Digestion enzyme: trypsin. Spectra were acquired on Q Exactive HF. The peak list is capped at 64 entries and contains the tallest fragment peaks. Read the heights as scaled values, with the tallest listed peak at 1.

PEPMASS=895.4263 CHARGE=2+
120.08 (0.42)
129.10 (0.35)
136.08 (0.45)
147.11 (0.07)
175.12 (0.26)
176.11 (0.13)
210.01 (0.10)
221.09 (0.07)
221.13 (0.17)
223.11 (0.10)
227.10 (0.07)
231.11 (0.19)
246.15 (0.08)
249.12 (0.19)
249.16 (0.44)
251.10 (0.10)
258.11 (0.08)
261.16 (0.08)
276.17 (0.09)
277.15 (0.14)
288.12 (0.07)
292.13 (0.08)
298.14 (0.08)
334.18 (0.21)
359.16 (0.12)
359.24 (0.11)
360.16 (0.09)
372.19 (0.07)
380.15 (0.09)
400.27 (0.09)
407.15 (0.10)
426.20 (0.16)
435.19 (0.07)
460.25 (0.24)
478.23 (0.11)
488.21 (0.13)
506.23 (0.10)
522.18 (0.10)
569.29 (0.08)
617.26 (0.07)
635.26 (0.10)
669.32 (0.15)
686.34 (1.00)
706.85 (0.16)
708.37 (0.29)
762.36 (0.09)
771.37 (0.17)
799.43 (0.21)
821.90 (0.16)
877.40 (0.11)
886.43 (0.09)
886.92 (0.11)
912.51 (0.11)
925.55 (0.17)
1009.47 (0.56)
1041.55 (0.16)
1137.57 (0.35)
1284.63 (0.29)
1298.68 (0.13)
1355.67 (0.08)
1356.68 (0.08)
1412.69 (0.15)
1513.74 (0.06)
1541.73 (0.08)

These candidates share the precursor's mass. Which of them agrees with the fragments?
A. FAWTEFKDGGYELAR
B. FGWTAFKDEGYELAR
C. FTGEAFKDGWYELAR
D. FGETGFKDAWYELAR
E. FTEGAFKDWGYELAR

E - FTEGAFKDWGYELAR. Match counts for b and y ions: 6 for A, 5 for B, 14 for C, 7 for D and 17 for E.

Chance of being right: 90%
Peak identities:
120.08: immonium F
136.08: immonium Y
175.12: y1
221.09: internal GY
221.13: a2
231.11: b2-H2O
246.15: y2
249.12: b2
258.11: internal EGA
276.17: internal FK
288.12: internal TEG
359.24: y3
360.16: b3-H2O
435.19: b4
478.23: a5
488.21: b5-H2O
506.23: b5
569.29: y9²⁺
706.85: y12²⁺
708.37: y6
762.36: y13-H2O²⁺
771.37: y13²⁺
821.90: y14²⁺
886.43: parent-H2O²⁺
886.92: parent-NH3²⁺
1009.47: y8
1137.57: y9
1284.63: y10
1355.67: y11
1356.68: y11 13C
1412.69: y12
1541.73: y13